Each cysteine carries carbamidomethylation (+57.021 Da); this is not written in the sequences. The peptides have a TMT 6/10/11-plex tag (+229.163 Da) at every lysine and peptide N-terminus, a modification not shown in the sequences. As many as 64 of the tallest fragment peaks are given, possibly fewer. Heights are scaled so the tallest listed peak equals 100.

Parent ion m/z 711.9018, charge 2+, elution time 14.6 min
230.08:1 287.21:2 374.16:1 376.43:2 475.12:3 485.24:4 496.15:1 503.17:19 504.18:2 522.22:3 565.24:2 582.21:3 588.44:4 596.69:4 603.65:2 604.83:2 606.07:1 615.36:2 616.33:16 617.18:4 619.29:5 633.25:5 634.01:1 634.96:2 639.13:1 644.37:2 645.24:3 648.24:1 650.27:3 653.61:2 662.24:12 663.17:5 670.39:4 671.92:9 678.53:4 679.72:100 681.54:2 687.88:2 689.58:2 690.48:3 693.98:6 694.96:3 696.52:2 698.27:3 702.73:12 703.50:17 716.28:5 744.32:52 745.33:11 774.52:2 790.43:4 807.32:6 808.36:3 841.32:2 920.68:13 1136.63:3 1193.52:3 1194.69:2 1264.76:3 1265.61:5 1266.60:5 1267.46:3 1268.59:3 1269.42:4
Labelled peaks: 582.21 y5, 679.72 y6 +P, 807.32 y7 +Q, 1136.63 y10 +SEI, 287.21 b1 +G, 503.17 b3 +SE, 616.33 b4 +I, 744.32 b5 +Q, 662.24 y6-NH3, 790.43 y7-NH3, 475.12 a3, 588.44 a4, 716.28 a5, 920.68 y8 or b7-H2O, 702.73 p-H2O++, 504.18 b3 isotope, 617.18 b4 isotope, 663.17 y6-NH3 isotope, 745.33 b5 isotope, 808.36 y7 isotope
Possible identities: {"GSEIQPPPVNR": 0.99}
Mods: only the fixed ones; Elemental formula: C59[13C]4H104N17[15N]O19; Calculated monoisotopic mass: 1421.7830 Da; Share of listed intensity explained: 67%; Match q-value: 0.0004; Protein match: GRB2-associated-binding protein 2 (GAB2, Q9UQC2); Protein's organism: Homo sapiens; Observed mass: 1421.789 Da

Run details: Species sampled: Homo sapiens. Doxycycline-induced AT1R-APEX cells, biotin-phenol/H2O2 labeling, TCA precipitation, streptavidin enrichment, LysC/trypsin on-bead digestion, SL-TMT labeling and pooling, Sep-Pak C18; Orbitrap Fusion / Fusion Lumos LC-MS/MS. Experimental condition: material: cells (streptavidin-enriched proximity-labeled proteins); genotype: doxycycline-inducible AT1R-APEX overexpression; extract: biotin-streptavidin enrichment; method: TMT multiplexed labeling, Orbitrap. Proteins were proteolysed with trypsin. Acquired with CID fragmentation. Low-resolution MS/MS; allow 0.5 m/z on fragment masses.